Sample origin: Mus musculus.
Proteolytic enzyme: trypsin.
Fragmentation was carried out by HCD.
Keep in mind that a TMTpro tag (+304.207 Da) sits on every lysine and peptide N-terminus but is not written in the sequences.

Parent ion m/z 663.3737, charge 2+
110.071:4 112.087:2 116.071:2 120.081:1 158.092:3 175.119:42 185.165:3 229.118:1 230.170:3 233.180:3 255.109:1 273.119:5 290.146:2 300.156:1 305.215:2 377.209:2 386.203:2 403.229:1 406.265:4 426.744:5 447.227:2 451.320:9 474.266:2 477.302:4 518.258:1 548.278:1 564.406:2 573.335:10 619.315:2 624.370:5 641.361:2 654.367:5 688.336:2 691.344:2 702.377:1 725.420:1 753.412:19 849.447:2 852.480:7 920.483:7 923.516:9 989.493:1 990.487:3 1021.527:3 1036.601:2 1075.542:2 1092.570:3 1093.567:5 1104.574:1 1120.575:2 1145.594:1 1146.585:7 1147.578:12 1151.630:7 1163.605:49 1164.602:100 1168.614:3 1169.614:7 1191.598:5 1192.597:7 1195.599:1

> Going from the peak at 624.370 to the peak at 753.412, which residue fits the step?
The distance between the peaks is 129.042, which fits the residue mass of glutamate (E), 129.043.

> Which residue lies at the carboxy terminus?
Arginine, R.

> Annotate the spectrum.
112.087: Imm-R-NH3
120.081: Imm-F
158.092: y1-NH3
175.119: y1
273.119: y2-NH3
290.146: y2
300.156: internal EVA
305.215: whole tag
386.203: y3-NH3
403.229: y3
406.265: b1
447.227: internal AFEV
474.266: y4
477.302: b2
573.335: y5
624.370: b3
654.367: prec-H2O^2+
702.377: y6
725.420: a4
753.412: b4
849.447: y7
852.480: b5
920.483: y8
923.516: b6
1036.601: b7
1151.630: b8

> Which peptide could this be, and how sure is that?
TAFEVALDR (very high)

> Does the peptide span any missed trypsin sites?
Missed cleavages: none.

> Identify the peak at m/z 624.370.
Ion: b3. m/z: 624.370. Corresponds to the first 3 residues (TAF), charge 1+.

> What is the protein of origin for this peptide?
Ankyrin repeat and SAM domain-containing protein 6 (Anks6, Q6GQX6), residues 251 to 259.

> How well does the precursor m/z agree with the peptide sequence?
Theoretical m/z 663.3729; mass error +1.3 ppm.